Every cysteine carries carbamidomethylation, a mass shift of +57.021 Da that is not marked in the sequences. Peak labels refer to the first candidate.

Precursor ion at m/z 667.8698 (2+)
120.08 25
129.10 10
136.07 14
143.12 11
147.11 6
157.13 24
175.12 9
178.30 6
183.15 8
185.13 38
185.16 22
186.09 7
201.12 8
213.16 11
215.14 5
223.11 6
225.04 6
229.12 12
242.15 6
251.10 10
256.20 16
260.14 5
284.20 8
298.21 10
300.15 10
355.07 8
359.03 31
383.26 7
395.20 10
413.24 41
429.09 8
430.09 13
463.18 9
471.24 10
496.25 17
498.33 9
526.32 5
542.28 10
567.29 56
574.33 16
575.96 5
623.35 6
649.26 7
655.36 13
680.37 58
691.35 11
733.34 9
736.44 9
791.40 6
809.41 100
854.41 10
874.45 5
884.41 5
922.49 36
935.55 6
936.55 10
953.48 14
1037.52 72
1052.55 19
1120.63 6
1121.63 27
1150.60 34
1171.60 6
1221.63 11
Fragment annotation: no ion series assigned
Candidate sequences: none found

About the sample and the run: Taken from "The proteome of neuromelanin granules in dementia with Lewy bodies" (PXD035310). The biological material was derived from Homo sapiens. The digesting enzyme was trypsin. Recorded with HCD fragmentation (instrument: Orbitrap Fusion Lumos).